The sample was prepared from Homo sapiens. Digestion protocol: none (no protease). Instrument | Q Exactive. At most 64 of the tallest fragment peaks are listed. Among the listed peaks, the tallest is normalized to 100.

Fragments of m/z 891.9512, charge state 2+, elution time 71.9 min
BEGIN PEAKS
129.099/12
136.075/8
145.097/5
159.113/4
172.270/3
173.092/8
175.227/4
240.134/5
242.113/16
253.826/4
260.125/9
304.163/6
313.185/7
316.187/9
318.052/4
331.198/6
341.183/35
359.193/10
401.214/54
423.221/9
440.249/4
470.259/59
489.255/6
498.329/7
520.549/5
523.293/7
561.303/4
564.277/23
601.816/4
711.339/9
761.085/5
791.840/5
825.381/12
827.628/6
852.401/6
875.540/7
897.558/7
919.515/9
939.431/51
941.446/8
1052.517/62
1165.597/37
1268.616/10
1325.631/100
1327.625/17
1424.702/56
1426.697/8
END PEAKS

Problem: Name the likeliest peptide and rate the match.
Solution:
- GTASVVCLLNNFYPRE | 90%

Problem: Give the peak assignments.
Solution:
immonium Y	136.08
internal-TAS-H2O	242.11
internal-TAS	260.13
y2	304.16
internal-TASV	359.19
y3	401.21
y4	564.28
y5	711.34
y6	825.38
y7	939.43
y8	1052.52
y9	1165.60
y10	1268.62